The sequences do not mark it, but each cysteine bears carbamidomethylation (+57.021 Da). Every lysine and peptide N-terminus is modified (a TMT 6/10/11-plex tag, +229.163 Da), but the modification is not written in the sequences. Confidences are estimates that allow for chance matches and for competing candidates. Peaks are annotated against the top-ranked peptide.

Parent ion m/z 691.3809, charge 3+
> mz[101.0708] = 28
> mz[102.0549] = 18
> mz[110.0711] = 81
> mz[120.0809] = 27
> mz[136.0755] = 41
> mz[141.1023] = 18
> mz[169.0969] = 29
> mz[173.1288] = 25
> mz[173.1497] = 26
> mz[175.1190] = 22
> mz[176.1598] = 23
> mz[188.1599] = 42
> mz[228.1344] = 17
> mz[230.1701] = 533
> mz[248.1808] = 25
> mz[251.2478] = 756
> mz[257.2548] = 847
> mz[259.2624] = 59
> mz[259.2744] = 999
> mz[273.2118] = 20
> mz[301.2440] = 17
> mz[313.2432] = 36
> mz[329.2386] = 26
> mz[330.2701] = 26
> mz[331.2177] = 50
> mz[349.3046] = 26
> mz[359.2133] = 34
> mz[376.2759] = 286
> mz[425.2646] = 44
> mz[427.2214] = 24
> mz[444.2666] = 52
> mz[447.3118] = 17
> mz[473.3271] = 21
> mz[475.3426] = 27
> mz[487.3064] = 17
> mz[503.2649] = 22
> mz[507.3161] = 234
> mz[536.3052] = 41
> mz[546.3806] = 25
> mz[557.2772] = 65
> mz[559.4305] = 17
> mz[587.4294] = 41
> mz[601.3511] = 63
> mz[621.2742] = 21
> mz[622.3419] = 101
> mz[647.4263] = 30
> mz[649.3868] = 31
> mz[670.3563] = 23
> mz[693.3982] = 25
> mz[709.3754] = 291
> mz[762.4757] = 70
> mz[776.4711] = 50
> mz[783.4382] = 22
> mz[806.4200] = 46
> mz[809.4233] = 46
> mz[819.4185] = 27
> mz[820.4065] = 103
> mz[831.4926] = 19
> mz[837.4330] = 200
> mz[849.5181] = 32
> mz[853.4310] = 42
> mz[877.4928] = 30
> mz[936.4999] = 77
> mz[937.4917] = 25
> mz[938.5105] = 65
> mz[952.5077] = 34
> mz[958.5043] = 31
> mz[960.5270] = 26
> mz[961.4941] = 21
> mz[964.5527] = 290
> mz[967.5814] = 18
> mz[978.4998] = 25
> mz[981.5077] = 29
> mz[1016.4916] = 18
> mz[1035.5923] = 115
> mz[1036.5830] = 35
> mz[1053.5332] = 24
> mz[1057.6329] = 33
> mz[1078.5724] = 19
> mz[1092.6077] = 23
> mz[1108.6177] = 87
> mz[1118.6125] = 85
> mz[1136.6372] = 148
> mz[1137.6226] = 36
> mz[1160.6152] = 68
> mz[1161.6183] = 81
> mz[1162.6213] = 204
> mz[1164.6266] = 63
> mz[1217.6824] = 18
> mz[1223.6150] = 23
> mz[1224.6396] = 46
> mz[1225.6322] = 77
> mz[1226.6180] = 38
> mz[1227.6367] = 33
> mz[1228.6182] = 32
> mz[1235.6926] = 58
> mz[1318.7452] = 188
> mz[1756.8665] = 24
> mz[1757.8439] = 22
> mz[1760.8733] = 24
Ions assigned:
y1	376.2759
y2	507.3161
y3	622.3419
y4	709.3754
y5	837.4330
y6	936.4999
y9	1223.6150
b1	587.4294
b3	849.5181
b3^2	425.2646
b4	964.5527
b5	1035.5923
b6	1136.6372
b7	1235.6926
y5-H2O	819.4185
y5-NH3	820.4065
b6-H2O	1118.6125
b7-H2O	1217.6824
a1	559.4305
Imm-Q	101.0708
Imm-F	120.0809
intact tag	230.1701
Peptide candidates: {"KFDDATVQSDMK": "99%"}
Modifications: only the fixed ones
Chemical formula: C82[13C]12H153N18[15N]3O28S
Theoretical neutral mass: 2071.1228 Da
Precursor mass error: -0.9 ppm
Bonds covered: 10 of 11
Observed mass: 2071.121 Da

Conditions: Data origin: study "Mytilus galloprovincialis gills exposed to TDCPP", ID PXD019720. Sample: Mytilus galloprovincialis. The proteins underwent trypsin digestion. Mass spectrometer: LTQ Orbitrap Elite.